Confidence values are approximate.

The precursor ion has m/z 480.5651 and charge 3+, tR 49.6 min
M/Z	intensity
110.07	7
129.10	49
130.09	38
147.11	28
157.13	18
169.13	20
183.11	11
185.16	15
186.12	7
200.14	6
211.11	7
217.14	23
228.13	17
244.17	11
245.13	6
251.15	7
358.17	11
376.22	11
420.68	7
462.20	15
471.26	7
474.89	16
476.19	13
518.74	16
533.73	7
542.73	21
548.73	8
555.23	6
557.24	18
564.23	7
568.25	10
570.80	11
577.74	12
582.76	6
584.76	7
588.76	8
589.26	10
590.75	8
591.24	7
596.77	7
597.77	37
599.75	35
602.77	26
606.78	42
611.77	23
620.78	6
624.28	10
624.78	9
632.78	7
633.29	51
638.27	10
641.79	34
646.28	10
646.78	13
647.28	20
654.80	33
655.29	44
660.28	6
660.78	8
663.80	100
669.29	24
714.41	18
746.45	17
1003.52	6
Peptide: INVNTENQIASAK with a calcium ion in place of two protons (+37.947 Da); the site is not settled (weak, 40%); alternatively anything else (weak, 60%)
Measured neutral mass: 1438.673 Da
Ion assignments: 129.10 is y1-H2O, 130.09 is y1-NH3, 147.11 is y1, 200.14 is a2, 211.11 is b2-NH3, 228.13 is b2, 376.22 is y4, 474.89 is prec-NH3 3+, 548.73 is y10-NH3 2+, 557.24 is y10 2+, 597.77 is y11-H2O 2+, 606.78 is y11 2+, 654.80 is y12-H2O 2+, 655.29 is y12-NH3 2+, 663.80 is y12 2+

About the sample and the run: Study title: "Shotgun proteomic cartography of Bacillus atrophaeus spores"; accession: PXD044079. The specimen is from Bacillus atrophaeus ATCC 9372. Cleaved with trypsin. The measurements were made on Q Exactive HF.